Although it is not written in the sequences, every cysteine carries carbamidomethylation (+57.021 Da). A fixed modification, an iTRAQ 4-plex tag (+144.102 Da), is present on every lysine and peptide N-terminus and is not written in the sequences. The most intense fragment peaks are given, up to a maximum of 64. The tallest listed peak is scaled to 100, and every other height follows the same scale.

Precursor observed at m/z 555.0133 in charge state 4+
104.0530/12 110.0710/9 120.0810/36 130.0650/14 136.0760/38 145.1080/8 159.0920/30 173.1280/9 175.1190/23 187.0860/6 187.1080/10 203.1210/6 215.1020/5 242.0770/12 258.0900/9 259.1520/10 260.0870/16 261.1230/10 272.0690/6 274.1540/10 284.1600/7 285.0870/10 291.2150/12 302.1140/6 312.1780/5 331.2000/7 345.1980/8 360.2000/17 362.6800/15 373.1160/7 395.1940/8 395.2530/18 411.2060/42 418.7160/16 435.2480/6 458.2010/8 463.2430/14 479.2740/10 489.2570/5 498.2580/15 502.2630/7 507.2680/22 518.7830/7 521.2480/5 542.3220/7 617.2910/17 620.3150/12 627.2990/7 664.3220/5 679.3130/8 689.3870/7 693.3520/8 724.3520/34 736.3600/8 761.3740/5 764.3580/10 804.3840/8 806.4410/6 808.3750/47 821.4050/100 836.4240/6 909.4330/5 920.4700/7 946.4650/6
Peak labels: 175.1190 y1 +R, 312.1780 y2 +H, 498.2580 y3 +W, 627.2990 y4 +E, 724.3520 y5 +P, 362.6800 y5^2, 821.4050 y6 +P, 411.2060 y6^2, 920.4700 y7 +V, 259.1520 b1 +N, 360.2000 b2 +T, 507.2680 b3 +F, 693.3520 b4 +W, 808.3750 b5 +D, 804.3840 y6-NH3, 489.2570 b3-H2O, 479.2740 a3, 187.1080 DV-CO internal, 215.1020 DV internal, 242.0770 DGS-H2O internal, 260.0870 DGS internal, 302.1140 WD internal, 104.0530 immonium M, 110.0710 immonium H, 120.0810 immonium F, 159.0920 immonium W, 145.1080 cleaved tag
Top hit: NTFWDVDGSMVPPEWHR (0.99)
PTMs: only the fixed ones | Calculated monoisotopic mass: 2216.0231 Da | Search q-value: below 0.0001 | Observed mass: 2216.024 Da | Residues the ladder does not order: V6-M10

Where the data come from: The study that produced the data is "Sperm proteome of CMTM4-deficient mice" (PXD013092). The sample was prepared from Mus musculus. Recorded for this sample: material: sperm; itraq mix: Cmtm4 knockout and wild type. Digested with trypsin. Instrument used: Q Exactive.